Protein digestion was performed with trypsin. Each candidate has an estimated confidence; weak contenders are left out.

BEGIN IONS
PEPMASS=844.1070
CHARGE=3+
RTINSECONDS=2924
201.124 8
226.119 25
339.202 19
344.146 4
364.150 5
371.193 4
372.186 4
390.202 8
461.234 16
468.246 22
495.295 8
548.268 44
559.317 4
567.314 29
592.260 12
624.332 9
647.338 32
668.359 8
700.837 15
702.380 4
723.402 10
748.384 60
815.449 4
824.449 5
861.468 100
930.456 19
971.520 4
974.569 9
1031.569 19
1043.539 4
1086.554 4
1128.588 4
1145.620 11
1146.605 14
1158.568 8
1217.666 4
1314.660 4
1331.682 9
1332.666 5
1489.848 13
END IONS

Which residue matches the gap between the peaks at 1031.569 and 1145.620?
The interval measures 114.051 and matches asparagine (N), residue mass 114.043.

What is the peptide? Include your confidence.
GVPQIEVTFDIDANGILTVSAQDK
How sure: very high
Alternative assignments: none close

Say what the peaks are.
y3 at 390.202; y4 at 461.234; y5 at 548.268; y6 at 647.338; y7 at 748.384; y8 at 861.468; y9 at 974.569; y10 at 1031.569; y11 at 1145.620; y13 at 1331.682; b5 at 495.295; b6 at 624.332; b7 at 723.402; b8 at 824.449; b9 at 971.520; b10 at 1086.554; b12 at 1314.660; y3-H2O at 372.186; y11-NH3 at 1128.588; internal VT at 201.124; internal PQ at 226.119; internal PQI at 339.202; internal DID at 344.146; internal TFD at 364.150; internal QIE at 371.193; internal PQIE at 468.246; internal PQIEV at 567.314; internal PQIEVT at 668.359

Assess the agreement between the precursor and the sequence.
Since the calculated m/z is 844.1060, the error works out to +1.2 ppm.

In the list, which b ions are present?
b5, b6, b7, b8, b9, b10 and b12.

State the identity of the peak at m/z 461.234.
m/z 461.234: y4, the last 4 residues (AQDK), charge 1+.

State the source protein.
Chaperone protein DnaK (dnaK, P55994, Helicobacter pylori), residues 462 to 485.